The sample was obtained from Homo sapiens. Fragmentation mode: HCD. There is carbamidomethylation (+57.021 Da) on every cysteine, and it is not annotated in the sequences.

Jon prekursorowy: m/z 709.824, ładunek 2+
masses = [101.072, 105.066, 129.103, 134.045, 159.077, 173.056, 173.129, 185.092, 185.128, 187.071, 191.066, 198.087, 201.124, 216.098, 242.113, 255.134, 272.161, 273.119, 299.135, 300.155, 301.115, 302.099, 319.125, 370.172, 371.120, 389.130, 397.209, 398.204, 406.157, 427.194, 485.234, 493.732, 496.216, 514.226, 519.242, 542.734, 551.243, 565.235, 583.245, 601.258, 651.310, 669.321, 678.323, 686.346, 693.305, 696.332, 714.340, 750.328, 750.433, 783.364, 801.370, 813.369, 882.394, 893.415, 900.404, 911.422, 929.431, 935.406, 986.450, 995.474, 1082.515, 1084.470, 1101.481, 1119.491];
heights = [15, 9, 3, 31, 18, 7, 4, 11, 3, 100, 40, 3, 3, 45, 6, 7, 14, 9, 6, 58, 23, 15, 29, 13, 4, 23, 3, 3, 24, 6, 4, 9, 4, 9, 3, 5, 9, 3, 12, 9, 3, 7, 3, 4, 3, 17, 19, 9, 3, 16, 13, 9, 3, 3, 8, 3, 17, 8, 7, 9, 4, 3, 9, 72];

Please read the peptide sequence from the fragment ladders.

The 2+ precursor at m/z 709.824 corresponds to a neutral mass of 1417.633 Da.

Stepping through the y ions from the C-terminus, beginning from water plus a proton (19.018):
y1 134.045: +115.027 = D
y2 191.066: +57.021 = G
y3 319.125: +128.059 = Q
y4 406.157: +87.032 = S
y5 519.242: +113.085 = L/I
y7 693.305: +174.063 = a gap consistent with S + S
y8 750.328: +57.023 = G
y 935.406: +185.078 = maybe A + N, or G + Q; order not shown
y 1119.491: +184.085 = maybe P + S; order not shown
Final y -> MH+: 299.15 = maybe L/I + W; order not shown

Here is the b series, read from the N-terminus and starting from a proton (1.007):
b 187.071: +186.064 = maybe W, or A + D, or E + G; order not shown
b 300.155: +113.084 = L/I
b 397.209: +97.054 = P
b 669.321: +272.112 = a stretch of undetermined residues
b 813.369: +144.048 = maybe G + S; order not shown
b 900.404: +87.035 = S

Across the two ladders, b 397.209 to the complement of y 935.406: 87.03 = S
Across the two ladders, b 813.369 to the complement of y 693.305: 87.03 = S

The steps fix [gap 186.064]LPS[gap 185.078]GSSLSQGD, where a mass stands for residues that they leave open. Any L could be I.

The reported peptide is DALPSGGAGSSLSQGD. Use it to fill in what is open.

Gap 186.064 -> DA (186.064)
Gap 185.078 -> GGA (185.080)
Peptide mass: 1417.632 Da (calculated).

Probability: 0.99
Peak annotations: Q immonium 101.072 | y1 134.045 | a2 159.077 | y2-18 173.056 | int SL-28 173.129 | int PS 185.092 | int AL 185.128 | b2 187.071 | y2 191.066 | int SQ-18 198.087 | int SL 201.124 | int SQ 216.098 | int PSG 242.113 | a3 272.161 | int SQG 273.119 | int PSGG 299.135 | b3 300.155 | y3-18 301.115 | y3-17 302.099 | y3 319.125 | int PSGGA 370.172 | y4-17 389.130 | b4 397.209 | y4 406.157 | int PSGGAG 427.194 | y5 519.242 | b8-18 651.310 | b8 669.321 | y7 693.305 | y8 750.328 | b10 813.369 | b11-18 882.394 | b11 900.404 | y11 935.406 | b12-18 995.474 | b13-18 1082.515 | y13-18 1101.481 | y13 1119.491